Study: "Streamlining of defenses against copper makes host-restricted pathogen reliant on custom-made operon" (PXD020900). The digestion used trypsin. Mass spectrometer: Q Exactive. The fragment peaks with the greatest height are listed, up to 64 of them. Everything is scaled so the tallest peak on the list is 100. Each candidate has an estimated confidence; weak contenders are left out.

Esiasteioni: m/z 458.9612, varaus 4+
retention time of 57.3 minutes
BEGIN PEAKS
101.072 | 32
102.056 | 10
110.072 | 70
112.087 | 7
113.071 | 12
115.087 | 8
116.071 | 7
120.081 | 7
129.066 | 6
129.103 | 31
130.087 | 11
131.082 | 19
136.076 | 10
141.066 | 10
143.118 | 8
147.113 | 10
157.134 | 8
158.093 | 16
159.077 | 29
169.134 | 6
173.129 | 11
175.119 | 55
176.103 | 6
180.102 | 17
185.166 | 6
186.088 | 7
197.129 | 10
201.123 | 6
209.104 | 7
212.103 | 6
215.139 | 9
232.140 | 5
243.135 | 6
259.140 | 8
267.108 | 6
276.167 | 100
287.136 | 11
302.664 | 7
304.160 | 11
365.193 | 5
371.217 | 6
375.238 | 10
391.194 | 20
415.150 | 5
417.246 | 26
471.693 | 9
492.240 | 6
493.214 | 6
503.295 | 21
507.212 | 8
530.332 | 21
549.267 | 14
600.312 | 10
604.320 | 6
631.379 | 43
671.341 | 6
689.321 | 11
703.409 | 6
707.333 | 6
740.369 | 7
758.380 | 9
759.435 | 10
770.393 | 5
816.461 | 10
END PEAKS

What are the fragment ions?
175.119 y1 +R; 276.167 y2 +T; 391.194 y3 +D; 492.240 y4 +T; 549.267 y5 +G; 707.333 y7 +GT; 471.693 b7^2; 507.212 b8^2 +A; 158.093 y1-NH3; 259.140 y2-NH3; 689.321 y7-H2O; 197.129 b2-CH4SO; 102.056 imm. E; 110.072 imm. H; 112.087 imm. R-NH3; 136.076 imm. Y

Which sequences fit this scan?
IM[Oxidation]DYHEHAIGTGTDTR - 99%
Further peaks fit a co-eluting peptide: RLEGSGASIQTVR, charge 3, m/z 458.59; its peaks: 375.238 y3; 503.295 y4; 600.312 b6; 703.409 y6; 758.380 b8